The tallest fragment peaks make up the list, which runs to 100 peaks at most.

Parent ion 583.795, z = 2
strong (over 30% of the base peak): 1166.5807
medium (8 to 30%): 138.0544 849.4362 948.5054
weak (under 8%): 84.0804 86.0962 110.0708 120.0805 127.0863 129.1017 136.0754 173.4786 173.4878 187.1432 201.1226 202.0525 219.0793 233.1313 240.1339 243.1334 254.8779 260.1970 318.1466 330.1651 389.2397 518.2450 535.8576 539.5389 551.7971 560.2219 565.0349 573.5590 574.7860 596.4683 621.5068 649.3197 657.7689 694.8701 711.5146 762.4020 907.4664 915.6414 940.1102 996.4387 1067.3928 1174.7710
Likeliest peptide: AM[Oxidation]VSLEMEKL (confidence 99%)
Modified residues: oxidation on M2 | Calculated mass: 1165.5723 Da | Bond coverage: 7 of 9 | Species: Homo sapiens | Measured neutral mass: 1165.575 Da | Order taken from the database: A1-M2, E6-M7
Ion assignments: 1166.58 -> parent, 948.51 -> y8, 849.44 -> y7, 219.08 -> b2, 86.10 -> Imm-L/I, 260.20 -> y2, 84.08 -> Imm-K-NH3, 518.25 -> b9 2+, 649.32 -> y5, 318.15 -> b3, 551.80 -> parent-CH4SO 2+, 762.40 -> y6, 389.24 -> y3, 574.79 -> parent-H2O 2+

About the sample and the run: The sample under study is from Homo sapiens. No protease digestion was performed before the peptides were measured. Spectra from Orbitrap Fusion.